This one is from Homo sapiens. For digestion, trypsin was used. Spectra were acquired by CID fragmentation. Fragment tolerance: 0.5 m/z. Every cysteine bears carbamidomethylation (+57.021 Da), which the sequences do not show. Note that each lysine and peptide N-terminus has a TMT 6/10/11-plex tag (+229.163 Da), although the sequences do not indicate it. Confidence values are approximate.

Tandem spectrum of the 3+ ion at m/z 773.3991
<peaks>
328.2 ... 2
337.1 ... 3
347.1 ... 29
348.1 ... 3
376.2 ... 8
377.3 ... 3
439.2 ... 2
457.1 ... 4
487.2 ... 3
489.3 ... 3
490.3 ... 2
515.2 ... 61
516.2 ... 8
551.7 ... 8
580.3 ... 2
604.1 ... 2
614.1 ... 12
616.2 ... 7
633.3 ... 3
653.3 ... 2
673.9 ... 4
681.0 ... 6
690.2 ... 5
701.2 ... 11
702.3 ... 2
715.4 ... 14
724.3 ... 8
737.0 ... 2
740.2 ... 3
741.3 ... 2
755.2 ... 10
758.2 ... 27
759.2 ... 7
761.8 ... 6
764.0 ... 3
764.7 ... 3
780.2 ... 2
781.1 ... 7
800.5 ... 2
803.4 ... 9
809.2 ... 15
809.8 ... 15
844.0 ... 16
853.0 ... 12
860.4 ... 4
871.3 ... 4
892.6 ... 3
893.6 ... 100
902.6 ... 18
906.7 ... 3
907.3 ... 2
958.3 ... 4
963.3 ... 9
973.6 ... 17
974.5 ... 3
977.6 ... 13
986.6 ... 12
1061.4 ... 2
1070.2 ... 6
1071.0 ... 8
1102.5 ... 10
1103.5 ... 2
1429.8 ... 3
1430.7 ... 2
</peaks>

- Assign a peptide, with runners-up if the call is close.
  FVDVLGLEEESLGSVPAPAC (firm)

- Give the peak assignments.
  y3 at 347.1, y5 at 515.2, y5 13C at 516.2, y6 at 614.1, b10++ at 681.0, b4 at 690.2, y7 at 701.2, y7 13C at 702.3, b11-H2O++ at 715.4, b11++ at 724.3, y8-H2O at 740.2, y8 at 758.2, y8 13C at 759.2, b12++ at 781.1, b5 at 803.4, b13++ at 809.8, b14-H2O++ at 844.0, b14++ at 853.0, b6 at 860.4, y9 at 871.3, b15-H2O++ at 893.6, b15++ at 902.6, y10 at 958.3, b7 at 973.6, b7 13C at 974.5, b17-H2O++ at 977.6, b17++ at 986.6, b19++ at 1071.0, b8 at 1102.5, b8 13C at 1103.5

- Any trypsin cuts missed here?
  No, none.